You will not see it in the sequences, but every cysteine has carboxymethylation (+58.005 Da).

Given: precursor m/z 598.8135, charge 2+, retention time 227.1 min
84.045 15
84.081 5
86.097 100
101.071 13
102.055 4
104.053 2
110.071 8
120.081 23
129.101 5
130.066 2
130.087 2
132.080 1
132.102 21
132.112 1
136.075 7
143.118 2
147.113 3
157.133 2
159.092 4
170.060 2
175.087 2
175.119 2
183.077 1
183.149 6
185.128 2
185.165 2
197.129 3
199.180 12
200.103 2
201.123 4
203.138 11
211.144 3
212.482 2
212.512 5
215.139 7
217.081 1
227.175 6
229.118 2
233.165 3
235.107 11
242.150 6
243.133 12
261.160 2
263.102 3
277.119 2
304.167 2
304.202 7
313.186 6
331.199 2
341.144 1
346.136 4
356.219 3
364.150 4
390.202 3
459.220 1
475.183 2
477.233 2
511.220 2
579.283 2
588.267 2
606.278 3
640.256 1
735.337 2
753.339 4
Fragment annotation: y1 +L (132.102), y2 +A (203.138), y3 +Q (331.199), b2 +IE (243.133), b3 +F (390.202), b4 +S (477.233), b5 +E (606.278), b6 +F (753.339), y2-H2O (185.128), y3-H2O (313.186), b4-H2O (459.220), b5-H2O (588.267), b6-H2O (735.337), a2 (215.139), int. QA (200.103), int. SE (217.081), int. FI-CO (233.165), int. FS (235.107), int. IQ (242.150), int. FI (261.160), int. EF (277.119), int. EFS-H2O (346.136), int. EFS (364.150), int. FSEF (511.220), imm. E-H2O (84.045), imm. L/I (86.097), imm. Q (101.071), imm. E (102.055), imm. F (120.081)
Best candidate: IEFSEFIQAL 0.99
Formula: C57H85N11O17; Theoretical neutral mass: 1195.6125 Da; Precursor mass error: -0.0 ppm; Backbone bonds with an ion: 8 of 9; Protein: Neuronal calcium sensor 1 (Ncs1, Q8BNY6); Position in protein: 80-89; Termini: one end was not made by the enzyme; Order not shown by the fragments: I1-E2

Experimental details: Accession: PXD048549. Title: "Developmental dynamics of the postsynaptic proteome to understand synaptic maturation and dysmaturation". The study covers Callithrix jacchus and Mus musculus. Conditions of this sample: health: normal; time: adult; extract: postsynaptic density fraction. Enzymatic digestion was performed using trypsin. The instrument in this experiment was Q Exactive HF-X; ions were fragmented by HCD.